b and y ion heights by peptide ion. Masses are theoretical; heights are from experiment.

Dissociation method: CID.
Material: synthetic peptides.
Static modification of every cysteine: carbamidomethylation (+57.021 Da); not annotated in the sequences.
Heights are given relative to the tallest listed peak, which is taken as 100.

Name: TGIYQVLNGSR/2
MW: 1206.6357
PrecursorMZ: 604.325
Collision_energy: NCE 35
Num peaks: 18
175.1190 1 y1+
272.1605 21 b3+
319.1725 22 y3+
387.2169 4 y7++
433.2154 64 y4+
435.2238 14 b4+
468.7485 19 y8++
525.2905 15 y9++
546.2994 100 y5+
553.8013 6 y10++
563.2824 25 b5+
645.3679 83 y6+
662.3508 42 b6+
773.4265 61 y7+
775.4349 35 b7+
889.4778 15 b8+
936.4897 74 y8+
1049.5739 3 y9+

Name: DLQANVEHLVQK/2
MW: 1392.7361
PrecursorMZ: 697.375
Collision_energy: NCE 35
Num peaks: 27
229.1183 11 b2+
275.1714 17 y2+
357.1768 23 b3+
374.2398 28 y3+
426.7505 1 y7++
428.2140 23 b4+
454.2170 1 b8++
483.7720 4 y8++
487.3239 33 y4+
510.7591 4 b9++
519.2905 20 y9++
542.2569 9 b5+
560.2933 3 b10++
583.3198 52 y10++
624.3828 72 y5+
639.8619 93 y11++
641.3253 31 b6+
753.4254 89 y6+
770.3679 9 b7+
852.4938 47 y7+
907.4268 29 b8+
966.5367 84 y8+
1020.5109 57 b9+
1037.5739 100 y9+
1119.5793 85 b10+
1165.6324 12 y10+
1247.6378 40 b11+

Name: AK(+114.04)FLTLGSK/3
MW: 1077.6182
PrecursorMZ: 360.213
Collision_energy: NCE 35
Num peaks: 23
147.1128 3 y1+
157.5948 2 b2++
202.6288 26 y4++
231.1290 4 b3++
234.1448 3 y2+
253.1527 26 y5++
287.6710 29 b4++
291.1663 100 y3+
309.6947 9 y6++
314.1823 14 b2+
338.1949 63 b5++
383.2289 34 y7++
394.7369 28 b6++
404.2504 58 y4+
423.2476 12 b7++
461.2507 12 b3+
466.7636 4 b8++
504.2979 19 y8++
505.2980 64 y5+
574.3348 17 b4+
618.3821 4 y6+
675.3824 21 b5+
765.4505 1 y7+

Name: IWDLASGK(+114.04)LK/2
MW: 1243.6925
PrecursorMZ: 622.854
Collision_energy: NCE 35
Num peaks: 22
260.1969 7 y2+
300.1707 34 b2+
359.2163 2 y6++
415.1976 56 b3+
415.7584 7 y7++
473.2718 5 y8++
493.2587 4 b8++
502.3347 11 y3+
528.2817 18 b4+
549.8007 4 b9++
559.3562 40 y4+
566.3115 52 y9++
599.3188 37 b5+
646.3882 75 y5+
686.3508 11 b6+
717.4254 75 y6+
743.3723 9 b7+
830.5094 27 y7+
945.5364 100 y8+
985.5101 10 b8+
1098.5942 12 b9+
1131.6157 3 y9+

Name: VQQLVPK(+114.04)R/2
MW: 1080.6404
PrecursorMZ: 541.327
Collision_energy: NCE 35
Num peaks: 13
175.1190 2 y1+
228.1343 12 b2+
356.1928 9 b3+
427.7640 11 y6++
469.2769 15 b4+
491.7932 4 y7++
514.3096 100 y3+
568.3453 44 b5+
613.3780 21 y4+
665.3981 2 b6+
726.4621 15 y5+
854.5207 33 y6+
907.5359 2 b7+